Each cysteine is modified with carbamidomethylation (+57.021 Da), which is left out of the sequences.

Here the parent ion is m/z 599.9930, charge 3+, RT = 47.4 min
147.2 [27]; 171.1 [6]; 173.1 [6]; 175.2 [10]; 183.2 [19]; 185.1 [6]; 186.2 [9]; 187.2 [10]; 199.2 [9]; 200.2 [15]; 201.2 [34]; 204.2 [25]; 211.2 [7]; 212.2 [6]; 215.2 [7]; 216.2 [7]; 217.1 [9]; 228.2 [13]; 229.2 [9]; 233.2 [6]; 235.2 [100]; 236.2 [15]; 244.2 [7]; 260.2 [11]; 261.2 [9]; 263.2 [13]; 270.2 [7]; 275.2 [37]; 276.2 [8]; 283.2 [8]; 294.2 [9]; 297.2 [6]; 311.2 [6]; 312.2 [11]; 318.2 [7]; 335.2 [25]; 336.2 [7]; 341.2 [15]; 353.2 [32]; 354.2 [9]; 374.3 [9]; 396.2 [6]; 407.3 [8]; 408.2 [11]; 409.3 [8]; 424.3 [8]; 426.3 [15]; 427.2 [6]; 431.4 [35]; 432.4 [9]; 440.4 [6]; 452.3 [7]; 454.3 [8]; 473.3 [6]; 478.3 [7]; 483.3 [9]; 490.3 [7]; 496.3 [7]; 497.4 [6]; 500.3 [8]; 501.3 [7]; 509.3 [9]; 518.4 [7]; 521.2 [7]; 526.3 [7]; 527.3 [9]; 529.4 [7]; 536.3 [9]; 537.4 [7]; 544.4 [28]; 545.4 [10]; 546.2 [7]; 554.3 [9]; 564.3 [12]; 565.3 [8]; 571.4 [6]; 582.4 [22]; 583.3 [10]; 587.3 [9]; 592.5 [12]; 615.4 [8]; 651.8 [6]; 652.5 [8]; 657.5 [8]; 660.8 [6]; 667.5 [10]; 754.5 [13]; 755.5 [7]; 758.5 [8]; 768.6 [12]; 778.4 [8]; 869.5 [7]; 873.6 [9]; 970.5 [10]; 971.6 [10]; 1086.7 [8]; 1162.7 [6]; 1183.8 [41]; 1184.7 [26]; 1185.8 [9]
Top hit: YVSQHPGGVDTLLGVAGK [very high]
Modified residues: none | Chemical formula: C80H128N22O25 | Precursor mass error: +8.4 ppm | Explained intensity: 41% | Cleavages seen: 13 of 17 | From protein: Cytochrome b5, putative (Tb11.01.5225, Q382H2) | Protein positions: 33-50 | Residues the ladder does not order: Y1-V2, S3-Q4, G7-V9
Fragment annotation:
mz,ion
235.2,a2
1183.8,y13
275.2,y3
431.4,y5
544.4,y6
147.2,y1
1184.7,y13 M+1
204.2,y2
263.2,b2
592.5,y13++
768.6,y16++
187.2,y2-NH3
545.4,y6 M+1
374.3,y4
873.6,y9
432.4,y5 M+1
186.2,y2-H2O
587.3,a5
527.3,y6-NH3
758.5,y8
454.3,b9-H2O++
657.5,y7
1086.7,y12
615.4,b5
478.3,b4
660.8,y14++
571.4,b11++

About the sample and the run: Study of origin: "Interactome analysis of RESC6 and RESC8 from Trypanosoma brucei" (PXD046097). The analysed material came from Trypanosoma brucei. Sample details: strain: procyclic form 29-13; material: mitochondrial extract; extract: streptavidin pulldown of biotinylated proteins; genotype: RESC8-TurboID, RESC14 RNAi. Protease: trypsin. The mass spectrometer used was Orbitrap Fusion Lumos, with HCD as the fragmentation method. Low-resolution MS/MS; allow 0.5 m/z on fragment masses.